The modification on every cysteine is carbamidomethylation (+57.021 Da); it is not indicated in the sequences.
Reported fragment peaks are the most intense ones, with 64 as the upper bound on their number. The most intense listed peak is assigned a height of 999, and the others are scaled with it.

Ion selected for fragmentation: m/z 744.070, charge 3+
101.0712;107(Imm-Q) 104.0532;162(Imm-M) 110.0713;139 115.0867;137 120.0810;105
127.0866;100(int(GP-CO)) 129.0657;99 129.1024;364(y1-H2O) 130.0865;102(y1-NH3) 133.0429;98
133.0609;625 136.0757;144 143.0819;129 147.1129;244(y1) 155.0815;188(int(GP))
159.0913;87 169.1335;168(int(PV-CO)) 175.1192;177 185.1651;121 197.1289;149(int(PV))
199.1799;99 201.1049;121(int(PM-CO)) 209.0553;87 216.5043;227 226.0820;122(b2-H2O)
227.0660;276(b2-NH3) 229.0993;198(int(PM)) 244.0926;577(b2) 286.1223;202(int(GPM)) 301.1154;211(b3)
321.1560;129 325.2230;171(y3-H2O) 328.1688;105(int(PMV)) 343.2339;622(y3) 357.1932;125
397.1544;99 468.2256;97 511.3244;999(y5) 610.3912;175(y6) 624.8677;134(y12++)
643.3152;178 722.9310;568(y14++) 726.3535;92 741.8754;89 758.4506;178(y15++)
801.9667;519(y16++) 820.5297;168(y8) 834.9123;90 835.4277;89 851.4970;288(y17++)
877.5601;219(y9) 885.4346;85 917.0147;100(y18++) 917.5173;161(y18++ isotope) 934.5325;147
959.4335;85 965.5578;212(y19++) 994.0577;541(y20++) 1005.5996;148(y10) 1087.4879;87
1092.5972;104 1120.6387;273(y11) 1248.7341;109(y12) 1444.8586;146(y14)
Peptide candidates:
1. DQGPMVSAPVKDQGPIVPAPVK (0.99)
PTMs: none; Formula: C99H164N26O30S; Monoisotopic mass: 2229.1827 Da; Cleavages seen: 16 of 21; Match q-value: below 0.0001; Protein match: Microtubule-associated protein 6 (MAP6, Q96JE9); Residues: 594-615; Species: Homo sapiens; Measured neutral mass: 2229.188 Da; Residues the ladder does not order: D1-Q2, P9-V10, P15-I16, P18-A19, P20-V21

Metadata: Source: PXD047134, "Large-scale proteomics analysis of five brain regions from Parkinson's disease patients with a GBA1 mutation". The sample is from Homo sapiens. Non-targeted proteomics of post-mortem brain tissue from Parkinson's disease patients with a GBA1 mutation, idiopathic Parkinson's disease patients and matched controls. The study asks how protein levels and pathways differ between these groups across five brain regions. Sample conditions: material: brain tissue; clinical group: idiopathic Parkinson's disease. Protein cleavage by trypsin. Fragment spectra were generated by HCD and measured on Q Exactive HF.